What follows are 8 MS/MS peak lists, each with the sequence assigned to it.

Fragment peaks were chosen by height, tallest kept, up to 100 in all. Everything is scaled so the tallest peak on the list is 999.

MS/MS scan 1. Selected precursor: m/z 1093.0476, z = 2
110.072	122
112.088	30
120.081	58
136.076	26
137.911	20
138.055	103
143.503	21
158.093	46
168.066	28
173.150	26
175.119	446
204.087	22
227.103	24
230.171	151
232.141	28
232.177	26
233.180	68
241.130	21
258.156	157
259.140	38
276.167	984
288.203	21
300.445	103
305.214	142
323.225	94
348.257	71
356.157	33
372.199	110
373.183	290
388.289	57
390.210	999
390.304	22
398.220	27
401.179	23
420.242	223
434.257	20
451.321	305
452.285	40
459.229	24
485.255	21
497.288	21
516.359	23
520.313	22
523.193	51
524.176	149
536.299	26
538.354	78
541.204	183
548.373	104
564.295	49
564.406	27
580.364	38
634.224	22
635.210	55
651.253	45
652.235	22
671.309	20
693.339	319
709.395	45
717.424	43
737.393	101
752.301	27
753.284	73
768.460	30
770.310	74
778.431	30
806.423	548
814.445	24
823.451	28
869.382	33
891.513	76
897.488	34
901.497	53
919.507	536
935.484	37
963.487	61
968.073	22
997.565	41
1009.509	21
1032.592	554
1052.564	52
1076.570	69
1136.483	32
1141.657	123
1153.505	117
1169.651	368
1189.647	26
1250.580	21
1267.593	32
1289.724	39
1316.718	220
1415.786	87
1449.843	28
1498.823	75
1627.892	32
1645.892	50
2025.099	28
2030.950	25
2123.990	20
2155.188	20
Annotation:
110.07 immonium H
112.09 immonium R-NH3
120.08 immonium F
158.09 y1-NH3
175.12 y1
258.16 y2-H2O
259.14 y2-NH3
276.17 y2
305.21 intact tag
372.20 y3-H2O
373.18 y3-NH3
390.21 y3
398.22 internal LHF
420.24 b1
485.26 internal HFVT
497.29 internal LHFV
523.19 y4-H2O
524.18 y4-NH3
536.30 a3
541.20 y4
564.30 b3
651.25 y5-H2O
652.24 y5-NH3
693.34 b4
752.30 y6-H2O
753.28 y6-NH3
770.31 y6
778.43 a5
806.42 b5
814.45 b12-NH3^2
869.38 y7
891.51 a6
901.50 b6-H2O
919.51 b6
1032.59 b7
1136.48 y9-NH3
1141.66 a8
1153.51 y9
1169.65 b8
1316.72 b9
1415.79 b10
1498.82 b11-H2O
Top hit: [TMTpro]-DGSELILHFVTQC[Trioxidation]NTR
Probability correct: 0.90
Next best: none in contention
Bond coverage: 13 of 15
Neutral mass: 2184.081 Da

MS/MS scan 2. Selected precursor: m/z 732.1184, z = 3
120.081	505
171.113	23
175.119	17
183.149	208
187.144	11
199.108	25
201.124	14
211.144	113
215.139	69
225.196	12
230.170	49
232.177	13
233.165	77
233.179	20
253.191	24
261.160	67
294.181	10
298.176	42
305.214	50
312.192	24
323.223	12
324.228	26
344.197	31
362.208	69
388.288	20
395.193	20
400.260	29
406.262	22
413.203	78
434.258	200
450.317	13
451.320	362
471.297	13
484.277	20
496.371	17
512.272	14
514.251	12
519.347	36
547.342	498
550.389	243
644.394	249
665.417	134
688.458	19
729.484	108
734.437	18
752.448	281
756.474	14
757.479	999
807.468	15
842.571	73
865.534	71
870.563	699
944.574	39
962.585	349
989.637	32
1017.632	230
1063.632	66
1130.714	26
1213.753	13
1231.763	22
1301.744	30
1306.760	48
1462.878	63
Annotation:
120.08 immonium F
171.11 internal TP-CO
183.15 internal LP-CO
187.14 internal IT-CO
199.11 internal TP
201.12 internal LS
211.14 internal LP
215.14 internal IT
233.17 internal IF-CO
261.16 internal IF
294.18 internal ITP-H2O
298.18 internal PLS
305.21 intact tag
312.19 internal ITP
324.23 internal LPL
344.20 internal FIT-H2O
362.21 internal FIT
406.26 a1
413.20 internal PLSD
434.26 b1
451.32 y1
471.30 internal PLIF
512.27 internal PLSDV
519.35 a2
547.34 b2
550.39 y2
644.39 b3
665.42 y3
729.48 a4
734.44 y4-H2O
752.45 y4
757.48 b4
842.57 a5
865.53 y5
870.56 b5
944.57 y6-H2O
962.59 y6
989.64 a6
1017.63 b6
1063.63 y7
1130.71 b7
1213.75 b8-H2O
1231.76 b8
1306.76 y9-NH3
Top hit: [TMTpro]-ELPLIFITPLSDVK[TMTpro] picked at isotope +1
Probability correct: 0.99
Next best: none in contention
Bond coverage: 13 of 13
Neutral mass: 2193.333 Da (M+1 peak)

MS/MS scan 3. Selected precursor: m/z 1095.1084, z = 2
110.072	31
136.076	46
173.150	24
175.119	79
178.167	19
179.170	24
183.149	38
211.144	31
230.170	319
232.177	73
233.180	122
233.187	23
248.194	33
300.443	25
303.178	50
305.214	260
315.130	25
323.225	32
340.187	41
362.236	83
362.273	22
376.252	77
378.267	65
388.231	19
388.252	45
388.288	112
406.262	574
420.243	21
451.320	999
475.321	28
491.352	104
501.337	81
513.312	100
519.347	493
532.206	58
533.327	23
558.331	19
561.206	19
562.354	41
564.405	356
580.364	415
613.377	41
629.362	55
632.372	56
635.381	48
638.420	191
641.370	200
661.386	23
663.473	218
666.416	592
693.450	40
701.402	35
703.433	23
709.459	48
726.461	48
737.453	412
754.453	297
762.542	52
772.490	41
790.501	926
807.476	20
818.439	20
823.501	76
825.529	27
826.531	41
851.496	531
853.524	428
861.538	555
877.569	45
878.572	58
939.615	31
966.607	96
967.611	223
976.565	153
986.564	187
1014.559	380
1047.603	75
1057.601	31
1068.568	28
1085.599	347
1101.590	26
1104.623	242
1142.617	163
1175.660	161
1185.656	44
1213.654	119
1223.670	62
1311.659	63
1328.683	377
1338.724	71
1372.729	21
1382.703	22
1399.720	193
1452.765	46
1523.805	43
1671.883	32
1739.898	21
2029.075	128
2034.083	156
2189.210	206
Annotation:
136.08 immonium Y
183.15 internal PI-CO
211.14 internal PI
305.21 intact tag
315.13 internal AGAD
340.19 internal PIE
378.27 a1
406.26 b1
451.32 y1
491.35 a2
501.34 b2-H2O
519.35 b2
562.35 y2-H2O
580.36 y2
638.42 a3
666.42 b3
693.45 y3
709.46 a4
737.45 b4
772.49 y4-H2O
790.50 y4
823.50 a5
851.50 b5
861.54 y5
976.57 y6
986.56 a6
1014.56 b6
1047.60 y7
1057.60 a7
1068.57 b7-NH3
1085.60 b7
1104.62 y8
1142.62 b8
1175.66 y9
1185.66 a9
1213.65 b9
1311.66 b10-NH3
1328.68 b10
1338.72 y10
1382.70 b11-NH3
1399.72 b11
1452.77 y11
1523.81 y12
2189.21 prec
Top hit: [TMTpro]-TLFANYAGADAPIEK[TMTpro]
Probability correct: 0.99
Next best: none in contention
Bond coverage: 14 of 14
Neutral mass: 2188.202 Da

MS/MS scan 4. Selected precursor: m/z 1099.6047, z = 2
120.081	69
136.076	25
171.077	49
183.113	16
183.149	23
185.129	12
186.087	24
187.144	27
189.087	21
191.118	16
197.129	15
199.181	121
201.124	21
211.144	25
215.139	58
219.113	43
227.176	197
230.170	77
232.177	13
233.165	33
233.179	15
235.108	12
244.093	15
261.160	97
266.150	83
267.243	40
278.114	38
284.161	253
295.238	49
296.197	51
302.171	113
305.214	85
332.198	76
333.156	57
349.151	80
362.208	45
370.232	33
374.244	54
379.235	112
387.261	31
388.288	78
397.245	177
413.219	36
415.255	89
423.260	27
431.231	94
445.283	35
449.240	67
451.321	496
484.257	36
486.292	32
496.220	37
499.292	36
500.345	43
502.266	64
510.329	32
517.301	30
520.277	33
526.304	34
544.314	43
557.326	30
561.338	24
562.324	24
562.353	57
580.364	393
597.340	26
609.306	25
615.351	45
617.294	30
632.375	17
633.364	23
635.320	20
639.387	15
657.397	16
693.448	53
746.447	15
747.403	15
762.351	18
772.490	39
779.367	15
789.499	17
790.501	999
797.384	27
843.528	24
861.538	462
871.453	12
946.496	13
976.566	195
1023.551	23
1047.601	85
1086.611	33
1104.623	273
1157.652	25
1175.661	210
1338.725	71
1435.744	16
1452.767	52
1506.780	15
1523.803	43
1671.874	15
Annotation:
120.08 immonium F
136.08 immonium Y
171.08 internal ST-H2O
183.11 internal LS-H2O
183.15 internal PI-CO
186.09 internal AN
187.14 internal TL-CO
189.09 internal ST
191.12 internal FA-CO
197.13 internal TL-H2O
199.18 a2
201.12 internal LS
211.14 internal PI
215.14 internal TL
219.11 internal FA
227.18 b2
233.17 internal LF-CO
235.11 internal YA
244.09 internal GAD
261.16 internal LF
278.11 internal NY
284.16 internal LST-H2O
296.20 b3-H2O
302.17 internal LST
305.21 intact tag
332.20 internal LFA
333.16 internal FAN
349.15 internal ANY
362.21 internal TLF
387.26 a4
397.25 b4-H2O
415.26 b4
449.24 internal STLF
451.32 y1
496.22 internal FANY
510.33 b5-H2O
562.35 y2-H2O
580.36 y2
657.40 b6-H2O
693.45 y3
746.45 b7
772.49 y4-H2O
790.50 y4
843.53 y5-H2O
861.54 y5
976.57 y6
1023.55 b9
1047.60 y7
1086.61 y8-H2O
1104.62 y8
1157.65 y9-H2O
1175.66 y9
1338.73 y10
1435.74 y11-NH3
1452.77 y11
1506.78 y12-NH3
1523.80 y12
Top hit: LLSTLFANYAGADAPIEK[TMTpro]
Probability correct: 0.98
Next best: none in contention
Bond coverage: 14 of 17
Neutral mass: 2197.195 Da

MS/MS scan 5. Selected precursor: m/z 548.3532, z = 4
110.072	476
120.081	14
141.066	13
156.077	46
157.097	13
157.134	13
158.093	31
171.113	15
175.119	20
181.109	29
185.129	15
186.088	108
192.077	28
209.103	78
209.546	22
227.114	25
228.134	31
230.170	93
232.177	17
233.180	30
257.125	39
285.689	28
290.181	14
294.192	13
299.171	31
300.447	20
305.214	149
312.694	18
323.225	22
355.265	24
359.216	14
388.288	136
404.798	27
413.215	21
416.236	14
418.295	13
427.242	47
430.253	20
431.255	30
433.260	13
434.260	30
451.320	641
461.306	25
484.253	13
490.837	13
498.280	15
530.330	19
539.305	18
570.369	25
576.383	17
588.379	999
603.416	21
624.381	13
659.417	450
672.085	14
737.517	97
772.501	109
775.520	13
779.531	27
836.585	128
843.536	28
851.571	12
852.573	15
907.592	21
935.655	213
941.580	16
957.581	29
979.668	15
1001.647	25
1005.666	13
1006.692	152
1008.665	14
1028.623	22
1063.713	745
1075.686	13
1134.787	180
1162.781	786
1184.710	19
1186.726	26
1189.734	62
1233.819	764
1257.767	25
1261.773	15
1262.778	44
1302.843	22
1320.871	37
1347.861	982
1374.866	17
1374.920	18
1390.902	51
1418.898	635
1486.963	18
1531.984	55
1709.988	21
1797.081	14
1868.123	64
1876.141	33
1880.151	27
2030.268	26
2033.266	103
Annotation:
110.07 immonium H
157.10 internal GV
157.13 internal AL-CO
158.09 internal AN-CO
171.11 internal VA
181.11 internal AH-CO
185.13 internal AL
186.09 internal AN
209.10 internal AH
228.13 internal VAG
257.13 internal ANA
299.17 internal NAL
305.21 intact tag
451.32 y1
570.37 y2-H2O
588.38 y2
659.42 y3
737.52 b1
772.50 y4
836.59 b2
843.54 y5
935.66 b3
957.58 y6
1006.69 b4
1028.62 y7
1063.71 b5
1134.79 a6
1162.78 b6
1184.71 y9
1233.82 b7
1347.86 b8
1390.90 a9
1418.90 b9
1531.98 b10
Top hit: [TMTpro]-K[TMTpro]VVAGVANALAHK[TMTpro]
Probability correct: 0.99
Next best: none in contention
Bond coverage: 12 of 12
Neutral mass: 2189.384 Da

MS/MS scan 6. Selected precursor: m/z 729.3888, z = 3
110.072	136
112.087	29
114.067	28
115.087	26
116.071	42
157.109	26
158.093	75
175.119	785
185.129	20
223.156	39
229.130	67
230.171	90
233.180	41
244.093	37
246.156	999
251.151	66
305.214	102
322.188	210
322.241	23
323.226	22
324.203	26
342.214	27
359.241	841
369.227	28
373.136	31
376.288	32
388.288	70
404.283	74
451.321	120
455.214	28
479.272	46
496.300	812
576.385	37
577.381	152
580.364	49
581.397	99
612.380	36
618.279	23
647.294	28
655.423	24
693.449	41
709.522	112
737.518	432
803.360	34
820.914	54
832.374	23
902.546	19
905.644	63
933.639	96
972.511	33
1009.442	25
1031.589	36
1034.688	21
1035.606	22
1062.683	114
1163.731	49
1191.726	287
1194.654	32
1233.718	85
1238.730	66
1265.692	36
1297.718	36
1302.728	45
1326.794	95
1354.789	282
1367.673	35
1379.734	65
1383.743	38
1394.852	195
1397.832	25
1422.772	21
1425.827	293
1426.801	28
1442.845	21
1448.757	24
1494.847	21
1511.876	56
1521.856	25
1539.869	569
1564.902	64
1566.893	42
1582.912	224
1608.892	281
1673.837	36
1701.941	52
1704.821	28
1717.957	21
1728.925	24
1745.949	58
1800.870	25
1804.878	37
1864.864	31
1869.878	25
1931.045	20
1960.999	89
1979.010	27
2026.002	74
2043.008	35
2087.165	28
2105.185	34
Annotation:
110.07 immonium H
112.09 immonium R-NH3
157.11 y1-H2O
158.09 y1-NH3
175.12 y1
185.13 internal LA
223.16 internal HL-CO
229.13 y2-NH3
246.16 y2
251.15 internal HL
305.21 intact tag
322.19 internal HLA
342.21 y3-NH3
359.24 y3
455.21 internal PVEE
479.27 y4-NH3
496.30 y4
618.28 internal PVEEY
647.29 y5
709.52 a1
737.52 b1
832.37 y7
905.64 a3
933.64 b3
1034.69 a4
1062.68 b4
1163.73 a5
1191.73 b5
1326.79 a6
1354.79 b6
1397.83 a7
1425.83 b7
1511.88 a8
1521.86 b8-H2O
1539.87 b8
1673.84 b9-NH3
Top hit: [TMTpro]-K[TMTpro]PVEEYANC[Trioxidation]HLAR
Probability correct: 0.90
Next best: none in contention
Bond coverage: 11 of 12
Neutral mass: 2185.145 Da

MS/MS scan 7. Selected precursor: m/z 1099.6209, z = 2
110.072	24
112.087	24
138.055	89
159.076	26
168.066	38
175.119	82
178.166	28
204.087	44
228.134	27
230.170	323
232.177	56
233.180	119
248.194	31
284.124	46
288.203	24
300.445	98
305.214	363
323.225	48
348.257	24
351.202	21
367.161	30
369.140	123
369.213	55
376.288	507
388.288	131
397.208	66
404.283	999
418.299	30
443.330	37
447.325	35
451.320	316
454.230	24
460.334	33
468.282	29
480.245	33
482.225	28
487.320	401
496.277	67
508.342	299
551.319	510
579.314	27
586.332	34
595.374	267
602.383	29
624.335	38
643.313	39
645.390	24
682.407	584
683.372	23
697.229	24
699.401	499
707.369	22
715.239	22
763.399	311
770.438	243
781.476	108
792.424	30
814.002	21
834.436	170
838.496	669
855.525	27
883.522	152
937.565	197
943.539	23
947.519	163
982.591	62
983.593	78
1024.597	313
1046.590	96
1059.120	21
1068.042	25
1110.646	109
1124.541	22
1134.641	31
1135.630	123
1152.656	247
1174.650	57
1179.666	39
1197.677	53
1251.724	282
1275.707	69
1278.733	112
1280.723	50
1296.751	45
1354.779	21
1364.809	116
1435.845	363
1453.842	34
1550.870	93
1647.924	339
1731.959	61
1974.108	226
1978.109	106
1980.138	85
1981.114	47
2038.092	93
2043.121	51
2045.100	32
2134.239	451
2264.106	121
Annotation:
228.13 internal VQ
284.12 internal PN[Deamidated]A
305.21 intact tag
376.29 a1
397.21 internal PN[Deamidated]AI
404.28 b1
451.32 y1
487.32 b2-CH4SO
496.28 internal PN[Deamidated]AIV
508.34 y2
551.32 b2
595.37 y3
624.34 internal PN[Deamidated]AIVQ
682.41 y4
699.40 b4-CH4SO
763.40 b4
770.44 b5-CH4SO
781.48 y5
834.44 b5
838.50 y6
883.52 b6-CH4SO
937.57 y7
947.52 b6
982.59 b7-CH4SO
1024.60 y8
1046.59 b7
1110.65 b8-CH4SO
1134.64 y9-H2O
1135.63 y9-NH3
1152.66 y9
1174.65 b8
1197.68 b9-CH4SO
1251.72 y10
1296.75 b10-CH4SO
1364.81 y11
1435.85 y12
1550.87 y13
1647.92 y14
Top hit: [TMTpro]-VM[Oxidation]PN[Deamidated]AIVQSVGVSSGK[TMTpro]
Probability correct: 0.99
Next best: none in contention
Bond coverage: 15 of 15
Neutral mass: 2197.227 Da

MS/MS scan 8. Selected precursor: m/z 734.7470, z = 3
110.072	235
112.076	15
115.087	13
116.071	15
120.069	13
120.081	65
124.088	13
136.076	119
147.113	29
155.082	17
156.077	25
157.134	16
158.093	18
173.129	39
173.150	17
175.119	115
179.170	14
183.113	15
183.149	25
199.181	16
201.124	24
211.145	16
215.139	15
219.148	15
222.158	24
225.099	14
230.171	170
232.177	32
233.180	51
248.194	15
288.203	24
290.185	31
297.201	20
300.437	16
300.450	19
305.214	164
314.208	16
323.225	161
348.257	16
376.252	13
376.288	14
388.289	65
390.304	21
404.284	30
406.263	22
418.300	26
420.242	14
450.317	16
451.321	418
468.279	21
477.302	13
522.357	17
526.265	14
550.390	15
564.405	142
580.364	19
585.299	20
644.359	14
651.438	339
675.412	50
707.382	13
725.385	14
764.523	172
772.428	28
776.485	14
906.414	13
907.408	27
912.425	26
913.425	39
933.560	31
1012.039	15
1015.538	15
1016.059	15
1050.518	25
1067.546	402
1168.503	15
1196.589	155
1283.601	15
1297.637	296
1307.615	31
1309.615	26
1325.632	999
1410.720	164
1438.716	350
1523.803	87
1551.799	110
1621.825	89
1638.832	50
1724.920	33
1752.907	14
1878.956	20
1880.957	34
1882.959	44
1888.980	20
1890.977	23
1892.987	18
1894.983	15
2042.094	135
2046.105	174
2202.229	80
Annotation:
136.08 immonium Y
173.13 internal IS-CO
183.11 internal IS-H2O
201.12 internal IS
305.21 intact tag
314.21 internal IIS
376.29 a1
404.28 b1
451.32 y1
564.41 y2
651.44 y3
675.41 b3
764.52 y4
772.43 b4-NH3
1050.52 b6-NH3
1067.55 b6
1196.59 b7
1297.64 a8
1307.62 b8-H2O
1325.63 b8
1410.72 a9
1438.72 b9
1523.80 a10
1551.80 b10
1638.83 b11
2202.23 prec
Top hit: [TMTpro]-VRN[Deamidated]NYDEEIISLK[TMTpro]
Probability correct: 0.98
Next best: none in contention
Bond coverage: 9 of 12
Neutral mass: 2201.219 Da

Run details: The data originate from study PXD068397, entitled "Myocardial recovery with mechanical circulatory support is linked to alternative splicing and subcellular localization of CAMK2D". The analysed material came from Homo sapiens. The peptides come from proteins digested with trypsin. The measurements were made on Q Exactive HF-X. Where isotope peaks gave a fragment's charge, it was converted to its singly charged m/z.